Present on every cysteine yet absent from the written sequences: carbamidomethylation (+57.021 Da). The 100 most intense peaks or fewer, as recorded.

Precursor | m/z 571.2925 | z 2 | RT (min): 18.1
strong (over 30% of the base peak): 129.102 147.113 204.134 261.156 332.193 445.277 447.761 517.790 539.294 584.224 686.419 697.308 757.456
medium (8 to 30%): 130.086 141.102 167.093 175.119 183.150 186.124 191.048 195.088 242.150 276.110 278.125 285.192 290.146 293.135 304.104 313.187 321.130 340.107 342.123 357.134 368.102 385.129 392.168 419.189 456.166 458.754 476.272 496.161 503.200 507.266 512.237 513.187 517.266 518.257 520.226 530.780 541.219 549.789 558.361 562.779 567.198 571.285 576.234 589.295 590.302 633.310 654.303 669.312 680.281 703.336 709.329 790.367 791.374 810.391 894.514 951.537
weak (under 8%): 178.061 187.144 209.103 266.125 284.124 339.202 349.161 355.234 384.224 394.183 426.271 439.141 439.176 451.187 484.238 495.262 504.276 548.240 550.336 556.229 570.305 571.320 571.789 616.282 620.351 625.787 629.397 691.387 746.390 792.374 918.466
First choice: [Carbamyl]-M[Oxidation]GHAGAIIAGGK
ID confidence: 99%
Theoretical neutral mass: 1140.5710 Da; Precursor error: -0.5 ppm; Share of listed intensity explained: 63%; Cleavages seen: 11 of 11; Organism: Homo sapiens; Precursor neutral mass: 1140.570 Da
What each peak is: 147.113 (y1) | 204.134 (y2) | 261.156 (y3) | 332.193 (y4) | 445.277 (y5) | 558.361 (y6) | 629.397 (y7) | 686.419 (y8) | 757.456 (y9) | 894.514 (y10) | 447.761 (y10++) | 951.537 (y11) | 476.272 (y11++) | 191.048 (b1) | 385.129 (b3) | 456.166 (b4) | 513.187 (b5) | 584.224 (b6) | 697.308 (b7) | 349.161 (b7++) | 810.391 (b8) | 129.102 (y1-H2O) | 130.086 (y1-NH3) | 186.124 (y2-H2O) | 321.130 (b3-CH4SO) | 392.168 (b4-CH4SO) | 520.226 (b6-CH4SO) | 633.310 (b7-CH4SO) | 746.390 (b8-CH4SO) | 357.134 (a3) | 556.229 (a6) | 669.312 (a7) | 539.294 (prec-CH4SO++) | 562.779 (prec-NH3++) | 167.093 (GH-CO internal) | 195.088 (GH internal) | 209.103 (HA internal) | 242.150 (GAI internal) | 266.125 (GHA internal) | 313.187 (AGAI internal) | 355.234 (GAII internal)

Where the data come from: Sample from Homo sapiens. Sample conditions: clinical group: histologically normal; time: adult; material: natural killer cells; extract: basic reversed-phase peptide fractionation; method: basic reversed-phase fractionation, LTQ Orbitrap Elite; fraction: 08. Proteolysis was carried out with trypsin. These are HCD spectra.